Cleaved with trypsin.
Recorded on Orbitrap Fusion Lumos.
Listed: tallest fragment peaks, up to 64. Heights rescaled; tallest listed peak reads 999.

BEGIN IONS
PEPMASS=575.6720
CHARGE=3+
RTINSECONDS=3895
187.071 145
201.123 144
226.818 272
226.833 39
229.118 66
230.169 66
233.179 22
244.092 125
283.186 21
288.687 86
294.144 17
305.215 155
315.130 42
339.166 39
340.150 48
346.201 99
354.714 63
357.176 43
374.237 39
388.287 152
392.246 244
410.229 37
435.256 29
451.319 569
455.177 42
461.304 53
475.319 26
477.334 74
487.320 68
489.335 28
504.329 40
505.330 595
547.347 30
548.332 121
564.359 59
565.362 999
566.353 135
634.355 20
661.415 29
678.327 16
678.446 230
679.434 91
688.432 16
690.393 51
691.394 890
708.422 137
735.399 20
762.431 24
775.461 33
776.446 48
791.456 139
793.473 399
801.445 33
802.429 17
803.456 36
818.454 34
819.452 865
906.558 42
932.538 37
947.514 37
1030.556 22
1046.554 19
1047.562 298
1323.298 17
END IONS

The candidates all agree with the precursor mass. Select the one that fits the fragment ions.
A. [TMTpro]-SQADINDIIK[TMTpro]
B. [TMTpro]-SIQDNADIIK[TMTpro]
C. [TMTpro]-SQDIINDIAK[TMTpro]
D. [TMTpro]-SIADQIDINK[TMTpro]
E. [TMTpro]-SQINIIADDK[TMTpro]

The answer is D, [TMTpro]-SIADQIDINK[TMTpro].

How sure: 99%
Peak labels: 451.319 is y1, 565.362 is y2, 283.186 is y2^2+, 678.446 is y3, 793.473 is y4, 906.558 is y5, 392.246 is b1, 505.330 is b2, 691.394 is b4, 819.452 is b5, 932.538 is b6, 1047.562 is b7, 548.332 is y2-NH3, 661.415 is y3-NH3, 775.461 is y4-H2O, 776.446 is y4-NH3, 487.320 is b2-H2O, 801.445 is b5-H2O, 802.429 is b5-NH3, 477.334 is a2, 791.456 is a5, 187.071 is internal-AD, 201.123 is internal-ID-CO, 229.118 is internal-ID, 244.092 is internal-DQ, 315.130 is internal-ADQ, 357.176 is internal-DQI, 305.215 is cleaved tag